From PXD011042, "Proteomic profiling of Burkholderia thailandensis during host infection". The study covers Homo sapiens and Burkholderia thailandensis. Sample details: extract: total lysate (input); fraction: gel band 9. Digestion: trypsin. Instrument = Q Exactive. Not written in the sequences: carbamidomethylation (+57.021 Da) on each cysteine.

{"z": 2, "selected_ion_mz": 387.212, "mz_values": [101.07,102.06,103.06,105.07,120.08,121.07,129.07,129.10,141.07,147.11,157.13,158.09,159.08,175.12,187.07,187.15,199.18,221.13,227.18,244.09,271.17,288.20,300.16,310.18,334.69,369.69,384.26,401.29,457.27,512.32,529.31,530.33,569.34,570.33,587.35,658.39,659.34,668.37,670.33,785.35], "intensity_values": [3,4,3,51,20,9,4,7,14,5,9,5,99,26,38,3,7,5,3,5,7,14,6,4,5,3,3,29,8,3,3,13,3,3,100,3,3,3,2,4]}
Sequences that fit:
  DAGELLR (0.99)
PTMs: none
Formula: C32H56N10O12
Monoisotopic mass: 772.4079 Da
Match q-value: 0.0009
Neutral mass: 772.409 Da
Residues whose order the peaks leave open: none
Labelled peaks: internal-AG-CO (101.07) | E immonium (102.06) | internal-AG (129.07) | y1-NH3 (158.09) | a2 (159.08) | y1 (175.12) | b2 (187.07) | internal-LL-CO (199.18) | internal-LL (227.18) | b3 (244.09) | y2-NH3 (271.17) | y2 (288.20) | internal-GEL (300.16) | y3-NH3 (384.26) | y3 (401.29) | y4-H2O (512.32) | y4 (530.33) | y5-H2O (569.34) | y5-NH3 (570.33) | y5 (587.35) | y6 (658.39)